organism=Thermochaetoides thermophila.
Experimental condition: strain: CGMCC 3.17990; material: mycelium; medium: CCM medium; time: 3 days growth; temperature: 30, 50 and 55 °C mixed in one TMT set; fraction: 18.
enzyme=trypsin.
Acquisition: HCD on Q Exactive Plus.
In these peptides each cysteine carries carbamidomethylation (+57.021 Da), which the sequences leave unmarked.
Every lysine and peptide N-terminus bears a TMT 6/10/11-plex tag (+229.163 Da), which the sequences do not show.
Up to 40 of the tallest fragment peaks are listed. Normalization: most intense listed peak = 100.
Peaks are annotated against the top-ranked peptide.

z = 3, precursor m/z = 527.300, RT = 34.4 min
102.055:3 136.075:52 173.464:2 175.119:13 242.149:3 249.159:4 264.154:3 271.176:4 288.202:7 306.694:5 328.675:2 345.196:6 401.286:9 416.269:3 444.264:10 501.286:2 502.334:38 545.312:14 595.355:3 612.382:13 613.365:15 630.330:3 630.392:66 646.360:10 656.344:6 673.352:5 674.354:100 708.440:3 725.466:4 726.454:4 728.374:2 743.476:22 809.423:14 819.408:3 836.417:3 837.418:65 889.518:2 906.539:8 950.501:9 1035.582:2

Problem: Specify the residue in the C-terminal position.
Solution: Arginine (R)

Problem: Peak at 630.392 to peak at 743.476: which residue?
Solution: A difference of 113.084 is observed; it matches leucine or isoleucine (L/I), residue mass 113.084.

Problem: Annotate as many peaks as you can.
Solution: y1 at 175.119; y2 at 288.202; y3 at 401.286; y4 at 502.334; y5 at 630.392; y6 at 743.476; y7 at 906.539; y8 at 1035.582; b1 at 345.196; b2 at 444.264; b3 at 545.312; b4 at 674.354; b5 at 837.418; b6 at 950.501; y2-NH3 at 271.176; y5-H2O at 612.382; y5-NH3 at 613.365; y5-H2O²⁺ at 306.694; y6-H2O at 725.466; y6-NH3 at 726.454; y7-NH3 at 889.518; b4-H2O at 656.344; b5-H2O at 819.408; a2 at 416.269; a4 at 646.360; a5 at 809.423; internal LQ at 242.149; E immonium at 102.055; Y immonium at 136.075

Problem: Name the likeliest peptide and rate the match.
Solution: DVTEYLQTLLR
Chance of being right: 99%

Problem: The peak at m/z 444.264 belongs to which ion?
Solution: The peak at m/z 444.264 belongs to b2, i.e. the first 2 residues (DV), charge 1+.

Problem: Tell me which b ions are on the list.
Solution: b1, b2, b3, b4, b5 and b6.